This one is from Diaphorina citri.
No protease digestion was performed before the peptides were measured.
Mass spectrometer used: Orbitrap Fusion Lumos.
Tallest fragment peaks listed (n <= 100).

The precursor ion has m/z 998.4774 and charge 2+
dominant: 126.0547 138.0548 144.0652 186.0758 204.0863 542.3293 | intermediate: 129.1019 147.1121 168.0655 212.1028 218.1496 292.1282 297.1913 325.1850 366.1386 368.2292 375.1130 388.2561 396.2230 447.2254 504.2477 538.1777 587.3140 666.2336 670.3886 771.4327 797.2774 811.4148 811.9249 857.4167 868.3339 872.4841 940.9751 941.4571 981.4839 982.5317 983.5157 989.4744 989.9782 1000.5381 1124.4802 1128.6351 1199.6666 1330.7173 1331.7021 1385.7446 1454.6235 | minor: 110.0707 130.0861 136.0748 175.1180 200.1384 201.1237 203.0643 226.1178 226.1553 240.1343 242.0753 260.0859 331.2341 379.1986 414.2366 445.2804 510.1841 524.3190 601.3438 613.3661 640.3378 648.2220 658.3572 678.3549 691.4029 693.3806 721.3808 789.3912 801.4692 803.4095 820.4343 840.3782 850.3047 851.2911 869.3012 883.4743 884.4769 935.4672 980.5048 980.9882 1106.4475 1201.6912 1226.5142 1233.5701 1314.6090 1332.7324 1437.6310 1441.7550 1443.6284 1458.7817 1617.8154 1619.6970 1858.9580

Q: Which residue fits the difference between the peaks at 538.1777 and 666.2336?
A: Delta = 128.0559; match: glutamine (Q) (residue mass 128.0586).

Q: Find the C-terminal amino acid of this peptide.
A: K (lysine).

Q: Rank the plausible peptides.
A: DSGDYQMAKQTTGAPGGLAK
Assignment confidence: secure, 99%
Other candidates: nothing close

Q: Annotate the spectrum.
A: 129.1019 y1-H2O; 130.0861 y1-NH3; 136.0748 imm Y; 147.1121 y1; 200.1384 y2-H2O; 201.1237 y2-NH3; 203.0643 b2; 212.1028 internal PGG; 218.1496 y2; 226.1178 internal GAP; 242.0753 b3-H2O; 260.0859 b3; 292.1282 internal YQ; 325.1850 internal PGGL; 331.2341 y3; 375.1130 b4; 388.2561 y4; 396.2230 internal PGGLA; 445.2804 y5; 510.1841 a5; 538.1777 b5; 542.3293 y6; 613.3661 y7; 648.2220 b6-H2O; 666.2336 b6; 670.3886 y8; 721.3808 y15-NH3++; 771.4327 y9; 797.2774 b7; 811.4148 y16++; 850.3047 b8-H2O; 851.2911 b8-NH3; 872.4841 y10; 940.9751 y19++; 982.5317 y11-H2O; 983.5157 y11-NH3; 989.4744 p-H2O++; 989.9782 p-NH3++; 1000.5381 y11; 1106.4475 b10-H2O; 1124.4802 b10; 1128.6351 y12; 1199.6666 y13; 1330.7173 y14; 1441.7550 y15-NH3; 1454.6235 b14; 1458.7817 y15

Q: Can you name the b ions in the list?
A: b2, b3, b4, b5, b6, b7, b10 and b14.

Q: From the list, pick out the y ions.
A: y1, y2, y3, y4, y5, y6, y7, y8, y9, y10, y11, y12, y13, y14, y15, y16 and y19.